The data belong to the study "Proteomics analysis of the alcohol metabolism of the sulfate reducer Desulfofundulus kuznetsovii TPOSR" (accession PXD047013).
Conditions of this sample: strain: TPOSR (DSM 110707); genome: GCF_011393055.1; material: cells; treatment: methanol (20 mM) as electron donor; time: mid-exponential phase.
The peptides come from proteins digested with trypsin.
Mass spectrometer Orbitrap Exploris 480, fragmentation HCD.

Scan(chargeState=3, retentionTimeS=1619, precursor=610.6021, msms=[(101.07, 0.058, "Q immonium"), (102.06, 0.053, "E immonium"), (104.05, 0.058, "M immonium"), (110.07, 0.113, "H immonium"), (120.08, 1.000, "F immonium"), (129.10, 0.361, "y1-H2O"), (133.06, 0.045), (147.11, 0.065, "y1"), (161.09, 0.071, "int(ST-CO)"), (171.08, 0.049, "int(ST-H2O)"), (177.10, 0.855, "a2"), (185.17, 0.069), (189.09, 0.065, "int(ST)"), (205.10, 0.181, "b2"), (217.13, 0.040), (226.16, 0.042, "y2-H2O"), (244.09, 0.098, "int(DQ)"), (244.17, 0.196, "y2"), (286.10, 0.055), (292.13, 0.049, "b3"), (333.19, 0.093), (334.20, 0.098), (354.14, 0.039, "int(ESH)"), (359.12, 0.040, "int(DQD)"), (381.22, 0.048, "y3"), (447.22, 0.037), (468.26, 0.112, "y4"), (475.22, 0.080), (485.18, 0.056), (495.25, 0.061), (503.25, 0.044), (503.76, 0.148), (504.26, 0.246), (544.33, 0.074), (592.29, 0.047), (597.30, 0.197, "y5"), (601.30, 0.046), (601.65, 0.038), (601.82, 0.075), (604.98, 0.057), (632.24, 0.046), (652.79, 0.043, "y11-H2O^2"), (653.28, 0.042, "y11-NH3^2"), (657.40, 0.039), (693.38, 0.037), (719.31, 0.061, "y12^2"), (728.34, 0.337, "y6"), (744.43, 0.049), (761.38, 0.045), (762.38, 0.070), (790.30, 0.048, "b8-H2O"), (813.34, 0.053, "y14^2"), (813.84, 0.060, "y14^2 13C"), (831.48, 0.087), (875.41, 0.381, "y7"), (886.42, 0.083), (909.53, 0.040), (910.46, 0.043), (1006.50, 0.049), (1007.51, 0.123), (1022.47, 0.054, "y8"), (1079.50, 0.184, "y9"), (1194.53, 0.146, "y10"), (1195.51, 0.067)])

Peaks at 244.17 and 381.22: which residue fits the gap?
Between the peaks lies a gap of 137.05, matching histidine (H), for which the residue mass is 137.06.

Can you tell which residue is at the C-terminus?
K, that is, lysine.

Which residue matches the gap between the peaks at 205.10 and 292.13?
gap=87.03; residue=serine (S); residue mass=87.03

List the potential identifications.
GFSTDQDGFFMESHPK (prob. 0.99)

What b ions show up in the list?
b2 and b3.

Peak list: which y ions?
y1, y2, y3, y4, y5, y6, y7, y8, y9, y10, y12 and y14.

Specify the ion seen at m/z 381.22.
For m/z 381.22, the assignment is y3: the last 3 residues (HPK), charge 1+.